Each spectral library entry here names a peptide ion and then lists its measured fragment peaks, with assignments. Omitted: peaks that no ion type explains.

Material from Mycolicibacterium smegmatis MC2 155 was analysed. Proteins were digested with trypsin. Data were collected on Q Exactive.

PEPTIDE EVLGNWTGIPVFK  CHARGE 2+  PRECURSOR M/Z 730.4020
mz:102.055 int:62 [a1]
mz:120.081 int:999 [imm(F)]
mz:129.102 int:162 [y1-H2O]
mz:130.087 int:129 [y1-NH3]
mz:147.113 int:177 [y1]
mz:159.092 int:59 [imm(W)]
mz:169.134 int:333 [int PV-CO]
mz:171.113 int:36 [int LG]
mz:197.129 int:242 [int PV]
mz:201.124 int:312 [a2]
mz:211.107 int:60 [b2-H2O]
mz:229.118 int:131 [b2]
mz:276.171 int:37 [y2-H2O]
mz:285.156 int:66 [int LGN]
mz:294.181 int:223 [y2]
mz:324.193 int:28 [b3-H2O]
mz:344.198 int:48 [int PVF]
mz:393.250 int:23 [y3]
mz:490.303 int:404 [y4]
mz:660.409 int:62 [y6]
mz:761.460 int:72 [y7]
mz:947.540 int:37 [y8]
mz:1118.602 int:42 [y10]
Conf.: 99%

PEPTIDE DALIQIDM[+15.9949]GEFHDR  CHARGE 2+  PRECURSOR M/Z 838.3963
mz:120.082 int:411 [imm(F)]
mz:158.093 int:88 [y1-NH3]
mz:159.077 int:272 [a2]
mz:175.120 int:694 [y1]
mz:187.073 int:718 [b2]
mz:199.182 int:132 [int LI-CO]
mz:201.125 int:141 [int ID-CO]
mz:214.157 int:106 [int IQ-CO]
mz:227.177 int:89 [int LI]
mz:229.120 int:89 [int ID]
mz:242.152 int:231 [int IQ]
mz:272.162 int:145 [a3]
mz:290.149 int:132 [y2]
mz:300.157 int:999 [b3]
mz:376.158 int:77 [int IDM[+15.9949]]
mz:413.243 int:190 [b4]
mz:427.210 int:144 [y3]
mz:574.276 int:275 [y4]
mz:760.340 int:250 [y6]
mz:843.380 int:506 [y7-CH4SO]
mz:958.405 int:463 [y8-CH4SO]
mz:1022.402 int:217 [y8]
mz:1071.491 int:394 [y9-CH4SO]
mz:1135.489 int:218 [y9]
mz:1199.548 int:433 [y10-CH4SO]
mz:1246.526 int:105 [y10-NH3]
mz:1263.550 int:234 [y10]
mz:1312.628 int:164 [y11-CH4SO]
mz:1376.643 int:79 [y11]
Conf.: 99%

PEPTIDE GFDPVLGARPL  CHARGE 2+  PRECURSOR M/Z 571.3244
mz:86.098 int:829 [imm(L/I)]
mz:112.088 int:161 [imm(R-NH3)]
mz:120.082 int:987 [imm(F)]
mz:169.135 int:824 [int PV-CO]
mz:177.103 int:875 [a2]
mz:185.093 int:108 [int DP-CO]
mz:197.130 int:498 [int PV]
mz:205.098 int:321 [b2]
mz:213.088 int:115 [int DP]
mz:229.156 int:349 [y2]
mz:263.105 int:274 [int FD]
mz:285.169 int:133 [int GAR]
mz:312.157 int:167 [int DPV]
mz:320.126 int:112 [b3]
mz:368.230 int:93 [y3-NH3]
mz:398.253 int:153 [int LGAR]
mz:411.766 int:80 [y8 2+]
mz:513.318 int:902 [y5]
mz:626.402 int:999 [y6]
mz:725.472 int:278 [y7]
mz:822.523 int:481 [y8]
Conf.: 99%